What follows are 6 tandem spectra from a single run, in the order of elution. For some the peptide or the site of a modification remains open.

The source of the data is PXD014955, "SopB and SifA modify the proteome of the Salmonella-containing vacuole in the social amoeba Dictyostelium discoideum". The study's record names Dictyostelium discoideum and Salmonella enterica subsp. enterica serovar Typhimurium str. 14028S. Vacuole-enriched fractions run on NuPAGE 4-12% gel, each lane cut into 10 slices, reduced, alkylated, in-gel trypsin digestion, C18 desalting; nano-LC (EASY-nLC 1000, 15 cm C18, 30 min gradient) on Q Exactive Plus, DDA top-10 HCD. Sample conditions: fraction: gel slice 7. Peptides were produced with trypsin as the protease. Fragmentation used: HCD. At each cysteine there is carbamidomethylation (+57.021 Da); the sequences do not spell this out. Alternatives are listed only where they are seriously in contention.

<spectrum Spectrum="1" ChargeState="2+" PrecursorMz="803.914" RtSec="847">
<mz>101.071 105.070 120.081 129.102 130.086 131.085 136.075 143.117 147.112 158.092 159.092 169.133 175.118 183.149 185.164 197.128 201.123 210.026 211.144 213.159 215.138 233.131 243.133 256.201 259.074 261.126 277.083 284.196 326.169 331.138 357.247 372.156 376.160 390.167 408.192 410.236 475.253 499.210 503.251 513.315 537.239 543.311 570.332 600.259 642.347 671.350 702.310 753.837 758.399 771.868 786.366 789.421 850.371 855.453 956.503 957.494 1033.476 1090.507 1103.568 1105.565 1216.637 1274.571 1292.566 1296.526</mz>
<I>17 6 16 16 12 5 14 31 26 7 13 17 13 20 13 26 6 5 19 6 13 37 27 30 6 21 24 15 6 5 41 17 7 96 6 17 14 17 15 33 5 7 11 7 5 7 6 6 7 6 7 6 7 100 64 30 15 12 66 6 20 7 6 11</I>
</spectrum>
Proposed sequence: LEM[+15.9949]IFTPSQGEPIK with an M+1 precursor - 99%
Explained intensity: 62%
Organism: Dictyostelium discoideum
Fragment ions:
y1 147.11
y3 357.25
y5 543.31
y7 758.40
y8 855.45
y9 956.50
y10 1103.57
b2 243.13
b3 390.17
b4 503.25
y1-18 129.10
y1-17 130.09
b3-64 326.17
b3-18 372.16
a2 215.14
a4 475.25
int(PI-28) 183.15
int(PI) 211.14
int(M[+15.9949]I-28) 233.13
int(EM[+15.9949]-18) 259.07
int(M[+15.9949]I) 261.13
int(EM[+15.9949]) 277.08
int(M[+15.9949]IF) 408.19
int(PSQGE) 499.21
int(EM[+15.9949]IF) 537.24
Q immonium 101.07
F immonium 120.08

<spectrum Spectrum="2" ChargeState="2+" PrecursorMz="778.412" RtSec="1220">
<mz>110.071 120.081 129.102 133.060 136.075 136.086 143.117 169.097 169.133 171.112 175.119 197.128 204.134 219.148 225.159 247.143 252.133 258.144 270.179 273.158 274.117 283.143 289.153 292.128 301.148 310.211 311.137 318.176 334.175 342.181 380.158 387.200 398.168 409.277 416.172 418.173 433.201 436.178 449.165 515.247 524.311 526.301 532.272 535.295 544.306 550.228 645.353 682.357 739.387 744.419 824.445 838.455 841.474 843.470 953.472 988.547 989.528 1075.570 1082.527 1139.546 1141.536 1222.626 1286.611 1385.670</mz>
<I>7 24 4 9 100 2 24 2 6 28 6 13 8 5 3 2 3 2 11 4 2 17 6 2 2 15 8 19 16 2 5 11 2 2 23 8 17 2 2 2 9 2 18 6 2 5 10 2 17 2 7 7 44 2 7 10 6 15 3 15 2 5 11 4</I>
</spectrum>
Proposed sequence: no reliable match

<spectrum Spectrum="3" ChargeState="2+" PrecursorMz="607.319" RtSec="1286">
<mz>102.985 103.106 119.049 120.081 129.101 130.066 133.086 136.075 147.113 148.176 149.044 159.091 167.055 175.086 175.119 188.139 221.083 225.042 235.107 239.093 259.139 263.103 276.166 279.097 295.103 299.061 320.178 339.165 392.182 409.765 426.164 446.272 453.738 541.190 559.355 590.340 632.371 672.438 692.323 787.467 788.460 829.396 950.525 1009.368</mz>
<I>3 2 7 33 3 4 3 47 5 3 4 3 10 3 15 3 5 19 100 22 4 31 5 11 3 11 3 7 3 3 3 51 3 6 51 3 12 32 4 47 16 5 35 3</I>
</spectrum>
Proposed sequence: DFYDILGITR with an M+1 precursor - 99%
Explained intensity: 73%
Organism: Dictyostelium discoideum
Fragment ions:
y1 175.12
y2 276.17
y4 446.27
y5 559.36
y6 672.44
y7 787.47
y8 950.53
b2 263.10
b3 426.16
b4 541.19
y2-17 259.14
a2 235.11
int(YD) 279.10
int(YDI) 392.18
F immonium 120.08
Y immonium 136.08

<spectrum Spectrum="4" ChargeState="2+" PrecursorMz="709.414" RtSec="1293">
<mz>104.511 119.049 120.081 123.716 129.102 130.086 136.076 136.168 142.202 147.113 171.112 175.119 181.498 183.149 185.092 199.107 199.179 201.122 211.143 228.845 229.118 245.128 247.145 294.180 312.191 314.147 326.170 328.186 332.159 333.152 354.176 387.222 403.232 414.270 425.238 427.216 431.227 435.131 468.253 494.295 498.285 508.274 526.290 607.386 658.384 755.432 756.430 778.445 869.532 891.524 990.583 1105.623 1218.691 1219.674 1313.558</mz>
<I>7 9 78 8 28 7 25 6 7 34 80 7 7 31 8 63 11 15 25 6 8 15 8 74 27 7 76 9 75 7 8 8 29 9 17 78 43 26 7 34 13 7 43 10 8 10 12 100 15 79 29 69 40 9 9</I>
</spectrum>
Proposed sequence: TPLDVIGNISIFK with an M+1 precursor - 90%
Explained intensity: 72%
Organism: Dictyostelium discoideum
Fragment ions:
y1 147.11
y2 294.18
y4 494.30
y5 607.39
y7 778.45
y8 891.52
y9 990.58
y10 1105.62
y11 1218.69
y12^2+ 658.38
b2 199.11
b3 312.19
b4 427.22
b5 526.29
y1-18 129.10
y1-17 130.09
b5-18 508.27
a2 171.11
int(PL-28) 183.15
int(IS) 201.12
int(PL) 211.14
int(LD) 229.12
int(PLD) 326.17
int(LDV) 328.19
int(PLDV) 425.24
F immonium 120.08

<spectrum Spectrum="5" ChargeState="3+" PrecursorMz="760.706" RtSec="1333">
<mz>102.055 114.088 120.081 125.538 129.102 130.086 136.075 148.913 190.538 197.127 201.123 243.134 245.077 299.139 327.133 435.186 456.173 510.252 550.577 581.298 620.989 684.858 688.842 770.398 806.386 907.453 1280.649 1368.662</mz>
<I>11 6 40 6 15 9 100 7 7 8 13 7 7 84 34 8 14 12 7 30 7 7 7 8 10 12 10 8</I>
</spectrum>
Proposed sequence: YYELVDESPYIHFLSEFK with an M+1 precursor - 90%
Explained intensity: 76%
Organism: Dictyostelium discoideum
Fragment ions:
y4 510.25
y6 770.40
y7 907.45
y10 1280.65
y13^2+ 806.39
b2 327.13
b3 456.17
y1-18 129.10
y1-17 130.09
a2 299.14
int(LS) 201.12
int(EL) 243.13
E immonium 102.06
F immonium 120.08
Y immonium 136.08

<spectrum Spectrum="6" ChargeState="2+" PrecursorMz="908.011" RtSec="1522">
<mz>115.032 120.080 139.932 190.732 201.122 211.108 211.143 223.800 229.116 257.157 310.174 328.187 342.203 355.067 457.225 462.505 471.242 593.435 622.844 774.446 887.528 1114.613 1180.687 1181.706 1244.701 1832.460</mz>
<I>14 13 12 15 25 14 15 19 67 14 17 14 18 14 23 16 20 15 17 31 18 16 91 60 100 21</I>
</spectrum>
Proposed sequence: EVVELPLM[+15.9949]IPELFIR with an M+1 precursor - 90%
Explained intensity: 51%
Organism: Dictyostelium discoideum
Fragment ions:
y6 774.45
y7 887.53
y10 1244.70
b2 229.12
b3 328.19
b4 457.23
b2-18 211.11
b3-18 310.17
a2 201.12
int(LP) 211.14
int(VEL) 342.20
F immonium 120.08